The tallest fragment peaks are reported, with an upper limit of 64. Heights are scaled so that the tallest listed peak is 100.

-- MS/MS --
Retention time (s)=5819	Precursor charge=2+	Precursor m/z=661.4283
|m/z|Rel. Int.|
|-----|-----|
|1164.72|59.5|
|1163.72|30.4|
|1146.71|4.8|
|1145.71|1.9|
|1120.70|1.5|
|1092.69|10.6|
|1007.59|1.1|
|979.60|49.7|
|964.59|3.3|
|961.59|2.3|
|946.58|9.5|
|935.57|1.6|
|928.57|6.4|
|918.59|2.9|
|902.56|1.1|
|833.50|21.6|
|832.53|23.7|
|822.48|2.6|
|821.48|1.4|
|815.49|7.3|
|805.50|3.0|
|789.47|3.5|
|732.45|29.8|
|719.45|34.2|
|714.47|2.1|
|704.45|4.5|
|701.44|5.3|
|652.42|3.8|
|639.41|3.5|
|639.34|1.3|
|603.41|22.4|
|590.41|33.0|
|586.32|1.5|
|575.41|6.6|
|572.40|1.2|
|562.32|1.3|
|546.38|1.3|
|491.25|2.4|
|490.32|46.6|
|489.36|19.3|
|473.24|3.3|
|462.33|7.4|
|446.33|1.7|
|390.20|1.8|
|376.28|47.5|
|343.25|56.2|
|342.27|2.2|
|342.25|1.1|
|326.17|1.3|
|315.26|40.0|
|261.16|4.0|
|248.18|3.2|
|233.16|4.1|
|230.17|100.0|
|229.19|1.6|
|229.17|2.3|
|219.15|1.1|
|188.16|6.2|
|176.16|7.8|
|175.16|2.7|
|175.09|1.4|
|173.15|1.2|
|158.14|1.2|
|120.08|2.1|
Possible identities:
- [TMT6plex]-IFIETIK[TMT6plex] | 0.75
- [TMT6plex]-LFIETLK[TMT6plex] | 0.20
Observed mass: 1320.842 Da
Ion assignments, taking the likeliest candidate: {"376.28": "y1+", "489.36": "y2+", "590.41": "y3+", "719.45": "y4+", "832.53": "y5+", "979.60": "y6+", "343.25": "b1+", "490.32": "b2+", "603.41": "b3+", "732.45": "b4+", "833.50": "b5+", "946.58": "b6+", "572.40": "y3-H2O+", "701.44": "y4-H2O+", "961.59": "y6-H2O+", "815.49": "b5-H2O+", "928.57": "b6-H2O+", "315.26": "a1+", "462.33": "a2+", "575.41": "a3+", "704.45": "a4+", "805.50": "a5+", "918.59": "a6+", "652.42": "precursor-H2O++", "233.16": "internal FI-CO", "261.16": "internal FI", "390.20": "internal FIE", "491.25": "internal FIET", "120.08": "immonium F", "230.17": "whole tag"}

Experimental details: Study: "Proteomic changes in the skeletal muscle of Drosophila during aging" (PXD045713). The sample was taken from Drosophila melanogaster. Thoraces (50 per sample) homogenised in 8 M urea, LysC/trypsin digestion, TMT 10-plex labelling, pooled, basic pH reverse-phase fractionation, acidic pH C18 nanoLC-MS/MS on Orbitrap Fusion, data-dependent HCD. Conditions of this sample: run type: fraction series; strain: w1118; material: thorax (skeletal muscle), male; mixed conditions: age 1 week and 8 weeks; fraction: 12. Proteolysis was carried out with trypsin. Spectra were recorded on Orbitrap Fusion using HCD fragmentation.